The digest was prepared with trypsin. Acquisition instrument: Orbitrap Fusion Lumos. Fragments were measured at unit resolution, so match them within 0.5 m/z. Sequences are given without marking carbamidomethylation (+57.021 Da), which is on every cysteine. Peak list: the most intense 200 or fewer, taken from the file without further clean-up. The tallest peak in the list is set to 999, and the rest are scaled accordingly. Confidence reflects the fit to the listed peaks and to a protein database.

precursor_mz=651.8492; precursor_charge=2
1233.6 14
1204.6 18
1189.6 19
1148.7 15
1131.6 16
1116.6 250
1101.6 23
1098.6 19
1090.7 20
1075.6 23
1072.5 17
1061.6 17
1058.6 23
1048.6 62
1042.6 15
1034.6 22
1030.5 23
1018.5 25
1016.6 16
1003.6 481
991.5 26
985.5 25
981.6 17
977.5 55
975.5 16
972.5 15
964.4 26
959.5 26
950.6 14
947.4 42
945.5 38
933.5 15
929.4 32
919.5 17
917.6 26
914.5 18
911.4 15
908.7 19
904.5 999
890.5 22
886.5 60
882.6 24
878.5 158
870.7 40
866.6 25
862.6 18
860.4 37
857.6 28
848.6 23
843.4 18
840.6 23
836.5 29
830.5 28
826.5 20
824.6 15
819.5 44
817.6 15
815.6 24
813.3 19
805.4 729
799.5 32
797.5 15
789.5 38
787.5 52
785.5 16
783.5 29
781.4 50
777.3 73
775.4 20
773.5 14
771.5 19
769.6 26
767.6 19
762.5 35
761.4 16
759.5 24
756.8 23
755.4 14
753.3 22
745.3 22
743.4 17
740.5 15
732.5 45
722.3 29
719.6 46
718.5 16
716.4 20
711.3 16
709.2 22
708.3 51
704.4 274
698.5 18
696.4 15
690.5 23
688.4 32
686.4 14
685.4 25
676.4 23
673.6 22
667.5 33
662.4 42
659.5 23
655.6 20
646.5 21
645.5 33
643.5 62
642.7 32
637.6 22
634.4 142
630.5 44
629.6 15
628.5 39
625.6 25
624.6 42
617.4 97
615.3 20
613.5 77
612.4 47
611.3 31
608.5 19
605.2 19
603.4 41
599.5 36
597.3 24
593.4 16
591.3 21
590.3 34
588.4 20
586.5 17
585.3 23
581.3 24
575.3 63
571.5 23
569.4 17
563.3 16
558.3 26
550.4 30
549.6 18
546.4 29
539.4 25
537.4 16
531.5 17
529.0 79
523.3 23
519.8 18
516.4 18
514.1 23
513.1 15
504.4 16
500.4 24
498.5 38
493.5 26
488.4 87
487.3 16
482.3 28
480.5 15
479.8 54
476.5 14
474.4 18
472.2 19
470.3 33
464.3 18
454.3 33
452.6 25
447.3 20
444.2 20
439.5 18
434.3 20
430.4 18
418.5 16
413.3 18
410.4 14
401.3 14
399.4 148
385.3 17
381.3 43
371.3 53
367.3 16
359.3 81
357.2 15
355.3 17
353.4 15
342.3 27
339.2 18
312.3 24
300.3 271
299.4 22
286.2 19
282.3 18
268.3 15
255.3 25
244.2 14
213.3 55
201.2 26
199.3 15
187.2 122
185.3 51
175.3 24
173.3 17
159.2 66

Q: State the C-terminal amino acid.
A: Residue: arginine (R).

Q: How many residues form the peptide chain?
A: It contains 12 residues.

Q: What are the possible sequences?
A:
1. SVLVVTSEEPSR, probability 0.99

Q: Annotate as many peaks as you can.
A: 904.5 (y8), 805.4 (y7), 1003.6 (y9), 704.4 (y6), 300.3 (b3), 1116.6 (y10), 399.4 (b4), 187.2 (b2), 617.4 (y5), 488.4 (y4), 359.3 (y3), 159.2 (a2), 886.5 (y8-H2O), 371.3 (a4), 381.3 (b4-H2O), 498.5 (b5), 342.3 (y3-NH3), 985.5 (y9-H2O), 815.6 (b8), 175.3 (y1)

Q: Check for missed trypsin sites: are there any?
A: Missed cleavages: none.

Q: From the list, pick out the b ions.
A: b2, b3, b4, b5 and b8.